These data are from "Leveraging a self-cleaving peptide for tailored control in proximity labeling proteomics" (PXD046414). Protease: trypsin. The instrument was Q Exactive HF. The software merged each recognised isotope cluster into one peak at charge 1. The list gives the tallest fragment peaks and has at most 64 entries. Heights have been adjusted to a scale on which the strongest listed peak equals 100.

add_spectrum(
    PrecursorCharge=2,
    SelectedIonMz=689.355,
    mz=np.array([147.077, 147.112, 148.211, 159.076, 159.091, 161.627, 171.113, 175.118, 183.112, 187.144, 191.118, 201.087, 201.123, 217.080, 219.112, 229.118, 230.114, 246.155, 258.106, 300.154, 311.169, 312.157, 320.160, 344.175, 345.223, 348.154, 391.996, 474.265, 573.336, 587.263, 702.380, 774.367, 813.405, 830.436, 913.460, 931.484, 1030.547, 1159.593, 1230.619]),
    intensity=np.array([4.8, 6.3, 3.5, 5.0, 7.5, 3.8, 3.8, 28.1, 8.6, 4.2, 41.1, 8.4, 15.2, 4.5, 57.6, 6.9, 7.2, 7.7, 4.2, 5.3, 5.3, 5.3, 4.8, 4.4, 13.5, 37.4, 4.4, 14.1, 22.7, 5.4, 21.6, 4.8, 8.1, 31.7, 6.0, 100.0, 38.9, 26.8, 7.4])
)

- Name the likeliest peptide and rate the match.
  FAEVTQEVEVAR
Reliability: 99%

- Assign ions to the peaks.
  931.484 is y(8), 219.112 is b(2), 191.118 is a(2), 1030.547 is y(9), 348.154 is b(3), 830.436 is y(7), 175.118 is y(1), 1159.593 is y(10), 573.336 is y(5), 702.380 is y(6), 201.123 is int. VT, 474.265 is y(4), 345.223 is y(3), 183.112 is int. VT-18, 201.087 is int. AE, 813.405 is y(7)-17, 246.155 is y(2), 1230.619 is y(11), 230.114 is int. TQ, 229.118 is int. EV, 913.460 is y(8)-18, 300.154 is int. AEV, 320.160 is a(3), 258.106 is int. QE, 171.113 is int. VA